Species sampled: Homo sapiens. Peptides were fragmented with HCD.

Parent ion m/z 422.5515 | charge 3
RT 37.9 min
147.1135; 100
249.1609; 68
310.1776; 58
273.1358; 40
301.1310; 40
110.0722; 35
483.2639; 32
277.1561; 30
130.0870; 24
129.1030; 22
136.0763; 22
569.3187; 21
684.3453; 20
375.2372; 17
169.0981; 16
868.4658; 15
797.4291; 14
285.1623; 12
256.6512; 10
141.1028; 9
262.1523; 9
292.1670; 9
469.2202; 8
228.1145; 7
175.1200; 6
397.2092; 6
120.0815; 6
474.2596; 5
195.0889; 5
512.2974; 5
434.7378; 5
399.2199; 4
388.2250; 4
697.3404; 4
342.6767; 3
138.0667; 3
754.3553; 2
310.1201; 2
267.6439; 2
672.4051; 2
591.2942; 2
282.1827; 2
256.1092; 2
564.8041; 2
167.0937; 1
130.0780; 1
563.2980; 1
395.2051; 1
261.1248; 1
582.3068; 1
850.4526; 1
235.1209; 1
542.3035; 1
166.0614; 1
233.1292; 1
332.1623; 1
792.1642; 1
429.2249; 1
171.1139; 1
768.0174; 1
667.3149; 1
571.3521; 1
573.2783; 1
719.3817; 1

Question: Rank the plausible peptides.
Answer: HYPALDGHLSR
Assignment confidence: 0.99

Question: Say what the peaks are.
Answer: 175.1200 y1 | 262.1523 y2 | 375.2372 y3 | 512.2974 y4 | 256.6512 y4^2 | 569.3187 y5 | 285.1623 y5^2 | 684.3453 y6 | 342.6767 y6^2 | 797.4291 y7 | 399.2199 y7^2 | 868.4658 y8 | 434.7378 y8^2 | 483.2639 y9^2 | 301.1310 b2 | 469.2202 b4 | 582.3068 b5 | 697.3404 b6 | 754.3553 b7 | 667.3149 y6-NH3 | 850.4526 y8-H2O | 474.2596 y9-H2O^2 | 273.1358 a2 | 141.1028 internal PA-CO | 167.0937 internal GH-CO | 169.0981 internal PA | 195.0889 internal GH | 233.1292 internal YP-CO | 261.1248 internal YP | 282.1827 internal PAL | 332.1623 internal YPA | 395.2051 internal GHLS | 397.2092 internal PALD | 591.2942 internal PALDGH | 110.0722 imm(H) | 136.0763 imm(Y)

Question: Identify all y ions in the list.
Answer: y1, y2, y3, y4, y5, y6, y7, y8 and y9.

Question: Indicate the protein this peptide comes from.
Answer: Synaptobrevin homolog YKT6 (YKT6, O15498), residues 119 to 129.